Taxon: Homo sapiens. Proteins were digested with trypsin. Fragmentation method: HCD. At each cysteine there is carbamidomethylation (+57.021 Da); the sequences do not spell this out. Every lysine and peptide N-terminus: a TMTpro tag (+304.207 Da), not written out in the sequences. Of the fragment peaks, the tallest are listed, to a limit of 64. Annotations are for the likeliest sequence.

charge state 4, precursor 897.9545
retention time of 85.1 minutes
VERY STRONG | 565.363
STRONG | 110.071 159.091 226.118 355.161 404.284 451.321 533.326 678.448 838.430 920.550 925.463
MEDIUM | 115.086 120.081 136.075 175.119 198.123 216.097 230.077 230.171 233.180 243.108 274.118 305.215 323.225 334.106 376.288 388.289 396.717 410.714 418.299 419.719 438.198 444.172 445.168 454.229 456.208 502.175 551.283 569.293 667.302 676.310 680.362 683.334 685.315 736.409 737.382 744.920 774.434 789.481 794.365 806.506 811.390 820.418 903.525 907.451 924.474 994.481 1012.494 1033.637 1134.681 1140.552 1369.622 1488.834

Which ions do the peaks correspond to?
451.321 y1+
565.363 y2+
678.448 y3+
806.506 y4+
920.550 y5+
1033.637 y6+
1134.681 y7+
1488.834 y10+
744.920 y10++
404.284 b1+
533.326 b2+
680.362 b3+
737.382 b4+
838.430 b5+
925.463 b6+
1012.494 b7+
1140.552 b8+
1369.622 b10+
789.481 y4-NH3+
903.525 y5-NH3+
736.409 y10-NH3++
774.434 b5-CH4SO+
820.418 b5-H2O+
907.451 b6-H2O+
994.481 b7-H2O+
376.288 a1+
198.123 int. PQ-CO
216.097 int. SQ
226.118 int. PQ
230.077 int. ND
243.108 int. QN
274.118 int. SW
334.106 int. EM[+15.9949]G
355.161 int. PQE
444.172 int. NDVD
445.168 int. SQND
456.208 int. PQET
569.293 int. PQETL
683.334 int. PQETLN
159.091 imm. W
305.215 whole tag

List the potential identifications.
VEM[+15.9949]GTSSQNDVDMSWIPQETLNQINK (confidence 99%)

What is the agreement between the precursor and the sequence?
From the calculated m/z, 897.9506, an error of +4.3 ppm follows.